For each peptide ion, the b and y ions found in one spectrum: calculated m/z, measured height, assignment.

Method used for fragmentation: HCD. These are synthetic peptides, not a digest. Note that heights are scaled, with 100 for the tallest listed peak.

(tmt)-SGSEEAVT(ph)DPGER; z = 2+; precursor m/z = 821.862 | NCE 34
175.119	5	y1
458.236	100	y4
461.256	1	b3
573.263	2	y5
590.298	3	b4
719.341	5	b5
790.378	5	b6
889.446	3	b7
1185.487	2	b9

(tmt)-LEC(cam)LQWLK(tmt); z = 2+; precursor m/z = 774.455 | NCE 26
343.254	52	b1
376.276	100	y1
472.297	57	b2
489.360	47	y2
632.328	20	b3
675.439	48	y3
745.412	30	b4
803.498	38	y4
873.470	60	b5
916.582	19	y5
1059.549	47	b6
1076.612	58	y6
1172.634	68	b7
1205.655	56	y7

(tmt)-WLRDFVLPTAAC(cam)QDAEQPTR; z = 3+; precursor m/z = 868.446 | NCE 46
175.119	41	y1
276.167	4	y2
343.221	11	b3(2+)
373.219	33	y3
400.734	100	b4(2+)
416.250	30	b1
474.269	23	b5(2+)
501.278	23	y4
523.803	21	b6(2+)
529.334	16	b2
580.345	14	b7(2+)
628.871	8	b8(2+)
630.321	7	y5
679.395	10	b9(2+)
685.435	5	b3
701.358	44	y6
714.914	4	b10(2+)
800.462	18	b4
816.385	9	y7
944.443	5	y8
947.530	11	b5
1046.599	9	b6
1104.474	5	y9
1159.682	7	b7
1175.511	4	y10
1246.548	3	y11
1347.596	2	y12
1444.649	4	y13

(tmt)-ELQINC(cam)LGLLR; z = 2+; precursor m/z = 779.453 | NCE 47
175.119	85	y1
288.203	10	y2
359.213	100	b1
401.287	5	y3
458.309	14	y4
472.297	56	b2
571.393	9	y5
600.355	99	b3
713.440	30	b4
731.423	8	y6
827.482	24	b5
845.466	7	y7
958.550	8	y8
987.513	9	b6
1086.609	4	y9
1100.597	3	b7
1157.619	3	b8
1199.693	5	y10

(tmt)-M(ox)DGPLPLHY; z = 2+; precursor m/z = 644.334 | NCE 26
319.140	82	y2
377.206	2	b1
432.224	3	y3
492.233	24	b2
529.277	54	y4
549.254	7	b3
553.797	63	b8(2+)
642.361	1	y5
646.307	2	b4
739.414	1	y6
759.391	95	b5
796.435	19	y7
856.444	4	b6
911.462	1	y8
969.528	100	b7

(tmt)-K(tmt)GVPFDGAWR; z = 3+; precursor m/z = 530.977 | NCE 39
175.119	44	y1
245.132	4	y4(2+)
294.218	10	b1(2+)
322.728	55	b2(2+)
361.198	3	y2
372.263	88	b3(2+)
420.789	2	b4(2+)
424.706	8	y7(2+)
432.235	2	y3
489.257	100	y4
494.323	9	b5(2+)
551.837	67	b6(2+)
580.347	43	b7(2+)
604.284	12	y5
615.866	32	b8(2+)
644.450	8	b2
708.906	6	b9(2+)
743.518	9	b3
751.352	10	y6
848.405	48	y7
1004.495	6	y9
1230.725	1	b8

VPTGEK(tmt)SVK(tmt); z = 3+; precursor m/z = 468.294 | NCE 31
197.128	7	b2
298.176	2	b3
376.276	21	y1
421.253	2	b6(2+)
460.321	14	y4(2+)
464.769	3	b7(2+)
475.344	5	y2
524.842	7	y5(2+)
553.353	63	y6(2+)
562.376	12	y3
603.877	100	y7(2+)
652.403	35	y8(2+)